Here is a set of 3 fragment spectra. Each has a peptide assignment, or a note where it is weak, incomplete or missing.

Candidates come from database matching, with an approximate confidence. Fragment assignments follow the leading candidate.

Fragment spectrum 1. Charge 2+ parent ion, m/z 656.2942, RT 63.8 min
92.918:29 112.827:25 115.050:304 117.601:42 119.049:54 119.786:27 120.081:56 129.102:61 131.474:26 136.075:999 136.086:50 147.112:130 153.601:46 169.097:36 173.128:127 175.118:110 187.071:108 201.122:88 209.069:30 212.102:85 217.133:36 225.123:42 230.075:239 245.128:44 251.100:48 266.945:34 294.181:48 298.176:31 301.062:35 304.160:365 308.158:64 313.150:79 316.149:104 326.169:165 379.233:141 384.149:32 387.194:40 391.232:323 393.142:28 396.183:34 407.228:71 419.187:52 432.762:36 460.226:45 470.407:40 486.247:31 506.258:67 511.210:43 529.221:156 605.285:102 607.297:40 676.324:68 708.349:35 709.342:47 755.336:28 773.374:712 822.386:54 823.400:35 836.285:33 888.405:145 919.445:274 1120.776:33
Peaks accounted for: y1 147.11, y2 294.18, y3 391.23, y4 506.26, y5 607.30, y5^2 304.16, y6 708.35, y7 822.39, y8 919.45, y8^2 460.23, b1 115.05, b2 230.08, b3 393.14, y1-H2O 129.10, PN internal 212.10, PF-CO internal 217.13, PF internal 245.13, PNT internal 313.15, PNTTD internal 529.22, immonium F 120.08, immonium Y 136.08
Peptide call: (carb)-ADYPNTTDPFK (confidence 0.80); or other (confidence 0.20)

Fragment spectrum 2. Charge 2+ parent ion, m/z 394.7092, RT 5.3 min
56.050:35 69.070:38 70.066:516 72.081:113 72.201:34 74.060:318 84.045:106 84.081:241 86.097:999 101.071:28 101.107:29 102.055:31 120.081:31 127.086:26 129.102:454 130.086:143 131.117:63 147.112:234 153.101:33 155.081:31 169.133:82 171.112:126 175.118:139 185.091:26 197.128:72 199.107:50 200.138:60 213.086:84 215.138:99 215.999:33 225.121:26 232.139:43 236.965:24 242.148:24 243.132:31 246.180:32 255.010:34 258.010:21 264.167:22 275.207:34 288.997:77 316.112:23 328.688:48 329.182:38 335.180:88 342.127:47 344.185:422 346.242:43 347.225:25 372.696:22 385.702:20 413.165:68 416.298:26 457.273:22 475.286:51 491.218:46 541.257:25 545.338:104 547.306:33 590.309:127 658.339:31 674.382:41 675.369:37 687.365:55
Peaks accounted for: y1 147.11, y2 275.21, y3 346.24, y4 475.29, y5 590.31, y6 687.37, y6^2 344.19, b2 199.11, y1-H2O 129.10, y1-NH3 130.09, y4-H2O 457.27, y6-H2O^2 335.18, a1 74.06, a2 171.11, parent-H2O^2 385.70, DEA internal 316.11, EAK internal 329.18, PDE internal 342.13, PDEA internal 413.17, PDEAK internal 541.26, immonium P 70.07, immonium E-H2O 84.05, immonium K-NH3 84.08, immonium K 101.11, immonium E 102.06
Peptide call: TPDEAKK (confidence 0.99)

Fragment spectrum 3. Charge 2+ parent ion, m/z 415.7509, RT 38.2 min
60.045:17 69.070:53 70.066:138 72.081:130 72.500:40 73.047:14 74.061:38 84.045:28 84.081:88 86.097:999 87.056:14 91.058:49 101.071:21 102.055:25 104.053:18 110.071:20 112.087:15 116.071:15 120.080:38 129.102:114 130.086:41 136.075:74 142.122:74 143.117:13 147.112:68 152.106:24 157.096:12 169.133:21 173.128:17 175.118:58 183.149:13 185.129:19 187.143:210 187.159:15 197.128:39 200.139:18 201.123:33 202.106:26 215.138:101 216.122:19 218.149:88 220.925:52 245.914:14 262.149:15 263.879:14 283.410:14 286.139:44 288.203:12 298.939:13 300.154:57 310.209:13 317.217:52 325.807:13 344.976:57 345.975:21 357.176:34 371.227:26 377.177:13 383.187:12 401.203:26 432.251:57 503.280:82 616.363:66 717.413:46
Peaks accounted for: y1 147.11, y2 218.15, y3 317.22, y5 503.28, y6 616.36, y7 717.41, b2 215.14, y1-H2O 129.10, y1-NH3 130.09, y2-H2O 200.14, y2-NH3 201.12, b2-H2O 197.13, b3-H2O 310.21, a2 187.14, IA internal 185.13, ADV internal 286.14, IAD internal 300.15, ADVA internal 357.18, TIAD internal 401.20, immonium V 72.08, immonium T 74.06, immonium K-NH3 84.08, immonium L/I 86.10
Peptide call: ITIADVAK (confidence 0.99)

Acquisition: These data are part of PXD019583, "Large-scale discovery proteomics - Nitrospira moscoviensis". Organism: Nitrospira moscoviensis. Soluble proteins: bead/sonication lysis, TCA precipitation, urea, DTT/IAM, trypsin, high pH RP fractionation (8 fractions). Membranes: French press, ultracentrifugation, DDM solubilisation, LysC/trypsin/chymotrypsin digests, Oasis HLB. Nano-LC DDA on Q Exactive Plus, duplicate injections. Proteins were digested with trypsin.